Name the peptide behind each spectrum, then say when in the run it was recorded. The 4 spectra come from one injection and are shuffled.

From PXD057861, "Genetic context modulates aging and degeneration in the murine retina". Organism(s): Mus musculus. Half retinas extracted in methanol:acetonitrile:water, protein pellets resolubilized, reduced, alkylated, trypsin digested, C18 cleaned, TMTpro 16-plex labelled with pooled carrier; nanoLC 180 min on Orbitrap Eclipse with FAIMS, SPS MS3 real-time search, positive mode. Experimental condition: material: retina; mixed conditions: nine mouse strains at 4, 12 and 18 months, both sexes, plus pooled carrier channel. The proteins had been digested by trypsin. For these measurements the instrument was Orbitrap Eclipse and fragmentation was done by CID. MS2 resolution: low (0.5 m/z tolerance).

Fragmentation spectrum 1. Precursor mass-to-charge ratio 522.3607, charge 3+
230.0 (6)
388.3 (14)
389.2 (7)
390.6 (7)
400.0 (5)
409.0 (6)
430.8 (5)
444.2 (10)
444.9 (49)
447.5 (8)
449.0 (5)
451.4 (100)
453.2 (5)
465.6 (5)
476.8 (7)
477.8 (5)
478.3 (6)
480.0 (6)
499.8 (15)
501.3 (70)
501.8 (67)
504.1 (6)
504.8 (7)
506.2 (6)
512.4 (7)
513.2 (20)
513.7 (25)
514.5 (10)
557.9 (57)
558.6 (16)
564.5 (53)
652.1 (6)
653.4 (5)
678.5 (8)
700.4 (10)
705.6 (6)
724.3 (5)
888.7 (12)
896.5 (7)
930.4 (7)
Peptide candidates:
  (tmtpro)-LFLPLILK(tmtpro) [0.98]
Peak assignments:
451.4,y(1)
501.8,b(6)^2+
557.9,b(7)^2+
564.5,y(2)
388.3,b(4)^2+
888.7,b(5)
678.5,b(3)
tR = 139.7 min

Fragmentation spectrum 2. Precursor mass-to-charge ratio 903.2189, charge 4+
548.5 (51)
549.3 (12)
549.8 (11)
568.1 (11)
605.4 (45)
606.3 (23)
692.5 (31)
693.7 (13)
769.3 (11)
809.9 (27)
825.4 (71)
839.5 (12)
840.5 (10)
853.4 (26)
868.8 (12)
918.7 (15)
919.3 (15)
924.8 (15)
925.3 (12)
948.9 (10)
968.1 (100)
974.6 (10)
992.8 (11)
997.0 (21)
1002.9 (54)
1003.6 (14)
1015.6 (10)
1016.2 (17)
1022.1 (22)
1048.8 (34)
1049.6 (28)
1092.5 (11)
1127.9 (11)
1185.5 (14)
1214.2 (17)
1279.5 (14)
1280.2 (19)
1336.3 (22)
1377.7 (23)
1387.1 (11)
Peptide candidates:
  (tmtpro)-YRLPSNVDQSALSC(cam)SLSADGMLTFSGPK(tmtpro) [0.99]
Peak assignments:
825.4,b(12)^2+
548.5,y(2)
605.4,y(3)
1048.8,b(16)^2+
692.5,y(4)
1377.7,b(9)
1185.5,b(19)^2+
839.5,y(5)
868.8,b(13)^2+
568.1,b(7)^2+
1127.9,b(18)^2+
1092.5,b(17)^2+
948.9,b(14)^2+
tR = 110.7 min

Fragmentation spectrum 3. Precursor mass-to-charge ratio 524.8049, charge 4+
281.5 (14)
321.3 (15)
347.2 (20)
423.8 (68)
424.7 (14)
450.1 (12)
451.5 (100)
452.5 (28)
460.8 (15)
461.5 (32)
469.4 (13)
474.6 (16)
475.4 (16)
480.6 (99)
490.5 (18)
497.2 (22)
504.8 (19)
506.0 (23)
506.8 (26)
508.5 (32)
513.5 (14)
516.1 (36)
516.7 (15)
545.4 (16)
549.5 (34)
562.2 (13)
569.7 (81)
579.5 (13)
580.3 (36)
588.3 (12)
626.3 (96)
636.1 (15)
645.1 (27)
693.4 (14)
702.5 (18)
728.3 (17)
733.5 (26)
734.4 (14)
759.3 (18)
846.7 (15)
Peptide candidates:
  (tmtpro)-AVEELLESLDLEK(tmtpro) [0.99]
Peak assignments:
451.5,y(1)
480.6,b(6)^2+
626.3,y(8)^2+
569.7,y(7)^2+
580.3,y(2)
461.5,y(5)^2+
452.5,y(1) M+1
645.1,b(9)^2+
733.5,b(4)
504.8,y(6)^2+
759.3,b(11)^2+
702.5,b(10)^2+
475.4,b(2)
636.1,b(9)-H2O^2+
846.7,b(5)
693.4,y(3)
734.4,b(4) M+1
579.5,b(8)-H2O^2+
tR = 144.2 min

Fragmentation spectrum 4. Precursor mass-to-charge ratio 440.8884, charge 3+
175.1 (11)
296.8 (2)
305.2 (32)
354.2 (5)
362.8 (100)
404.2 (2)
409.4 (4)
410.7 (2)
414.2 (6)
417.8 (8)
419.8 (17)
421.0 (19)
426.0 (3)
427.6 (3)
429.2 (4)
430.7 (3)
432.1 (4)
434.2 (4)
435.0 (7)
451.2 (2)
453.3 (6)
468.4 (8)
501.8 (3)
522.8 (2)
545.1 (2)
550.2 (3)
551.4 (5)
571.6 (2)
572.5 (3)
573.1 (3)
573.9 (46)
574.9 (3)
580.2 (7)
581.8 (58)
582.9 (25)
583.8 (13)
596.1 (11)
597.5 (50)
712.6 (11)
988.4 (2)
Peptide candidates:
  (tmtpro)-YEDRYDR [0.98]
Peak assignments:
362.8,y(5)^2+
597.5,b(2)
573.9,b(6)^2+
305.2,y(4)^2+
712.6,b(3)
175.1,y(1)
468.4,b(1)
453.3,y(3)
426.0,b(4)-H2O^2+
427.6,y(6)^2+
tR = 29.2 min